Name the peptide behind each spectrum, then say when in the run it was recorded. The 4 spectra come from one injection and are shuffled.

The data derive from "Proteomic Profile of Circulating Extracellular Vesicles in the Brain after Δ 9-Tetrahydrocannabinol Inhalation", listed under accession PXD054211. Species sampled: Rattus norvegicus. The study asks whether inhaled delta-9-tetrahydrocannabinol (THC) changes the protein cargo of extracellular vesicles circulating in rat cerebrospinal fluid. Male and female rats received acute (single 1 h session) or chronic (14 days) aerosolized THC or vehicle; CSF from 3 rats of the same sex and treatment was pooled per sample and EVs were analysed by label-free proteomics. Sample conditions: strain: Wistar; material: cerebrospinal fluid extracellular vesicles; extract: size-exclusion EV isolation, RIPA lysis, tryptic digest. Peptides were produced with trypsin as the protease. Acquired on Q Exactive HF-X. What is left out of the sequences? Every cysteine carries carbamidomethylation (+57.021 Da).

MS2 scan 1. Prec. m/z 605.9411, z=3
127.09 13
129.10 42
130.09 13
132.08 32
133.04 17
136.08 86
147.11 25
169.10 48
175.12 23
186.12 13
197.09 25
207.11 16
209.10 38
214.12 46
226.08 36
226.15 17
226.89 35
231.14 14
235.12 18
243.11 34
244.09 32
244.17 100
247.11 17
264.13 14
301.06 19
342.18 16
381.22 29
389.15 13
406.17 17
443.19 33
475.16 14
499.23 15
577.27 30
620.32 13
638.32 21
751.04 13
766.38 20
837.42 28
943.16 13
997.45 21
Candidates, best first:
* VNQYANECAQEQHPK (prob. 99%)
Ions assigned: 147.11 = y1, 244.17 = y2, 381.22 = y3, 638.32 = y5, 766.38 = y6, 837.42 = y7, 997.45 = y8, 499.23 = y8^2, 214.12 = b2, 342.18 = b3, 129.10 = y1-H2O, 130.09 = y1-NH3, 226.15 = y2-H2O, 620.32 = y5-H2O, 197.09 = b2-NH3, 186.12 = a2, 226.08 = internal NE-H2O, 235.12 = internal HP, 243.11 = internal NQ, 244.09 = internal NE, 406.17 = internal NQY, 475.16 = internal ANEC, 133.04 = immonium C(cam), 136.08 = immonium Y
Eluted at 20.1 min

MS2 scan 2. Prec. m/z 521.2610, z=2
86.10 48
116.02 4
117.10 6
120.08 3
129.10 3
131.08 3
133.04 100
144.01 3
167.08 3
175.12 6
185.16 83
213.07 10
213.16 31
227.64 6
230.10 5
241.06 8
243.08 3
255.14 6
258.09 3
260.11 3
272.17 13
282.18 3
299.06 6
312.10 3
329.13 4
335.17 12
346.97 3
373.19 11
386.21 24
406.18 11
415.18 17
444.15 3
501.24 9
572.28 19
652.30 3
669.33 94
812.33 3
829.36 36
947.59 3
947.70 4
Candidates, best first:
* LVCPADNPR (prob. 99%)
Ions assigned: 175.12 = y1, 272.17 = y2, 386.21 = y3, 501.24 = y4, 572.28 = y5, 669.33 = y6, 335.17 = y6^2, 829.36 = y7, 415.18 = y7^2, 213.16 = b2, 373.19 = b3, 255.14 = y2-NH3, 652.30 = y6-NH3, 812.33 = y7-NH3, 406.18 = y7-H2O^2, 185.16 = a2, 230.10 = internal CP-CO, 258.09 = internal CP, 260.11 = internal VC, 329.13 = internal CPA, 444.15 = internal CPAD, 86.10 = immonium L/I, 133.04 = immonium C(cam)
Eluted at 25.6 min

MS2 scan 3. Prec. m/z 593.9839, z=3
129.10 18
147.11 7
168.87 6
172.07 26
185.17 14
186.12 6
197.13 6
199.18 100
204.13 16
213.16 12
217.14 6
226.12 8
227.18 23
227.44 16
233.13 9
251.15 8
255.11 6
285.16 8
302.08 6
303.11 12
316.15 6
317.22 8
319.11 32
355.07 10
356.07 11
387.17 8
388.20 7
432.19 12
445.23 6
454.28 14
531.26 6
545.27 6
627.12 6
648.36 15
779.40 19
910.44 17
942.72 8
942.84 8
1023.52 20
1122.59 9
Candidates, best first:
* LLGNM[Oxidation]IVIMMGHHLGK (prob. 99%)
Ions assigned: 147.11 = y1, 204.13 = y2, 317.22 = y3, 454.28 = y4, 648.36 = y6, 779.40 = y7, 910.44 = y8, 1023.52 = y9, 1122.59 = y10, 227.18 = b2, 545.27 = b5, 129.10 = y1-H2O, 186.12 = y2-H2O, 199.18 = a2, 172.07 = internal GN, 185.17 = internal IV-CO, 213.16 = internal IV, 251.15 = internal HL, 285.16 = internal LGN, 319.11 = internal GNM[Oxidation], 432.19 = internal LGNM[Oxidation], 445.23 = internal GHHL
Eluted at 146.7 min

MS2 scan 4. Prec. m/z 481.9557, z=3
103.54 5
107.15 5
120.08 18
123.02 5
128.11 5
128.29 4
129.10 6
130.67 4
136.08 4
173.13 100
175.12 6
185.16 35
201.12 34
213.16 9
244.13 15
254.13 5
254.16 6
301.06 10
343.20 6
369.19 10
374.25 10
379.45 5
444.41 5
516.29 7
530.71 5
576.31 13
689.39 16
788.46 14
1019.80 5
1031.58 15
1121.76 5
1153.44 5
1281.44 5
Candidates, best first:
* SIVISGVVLSDAKR (prob. 99%)
Ions assigned: 175.12 = y1, 374.25 = y3, 576.31 = y5, 689.39 = y6, 788.46 = y7, 1031.58 = y10, 516.29 = y10^2, 201.12 = b2, 173.13 = a2, 185.16 = internal IV-CO, 213.16 = internal IV, 244.13 = internal SGV, 343.20 = internal SGVV
Eluted at 105.5 min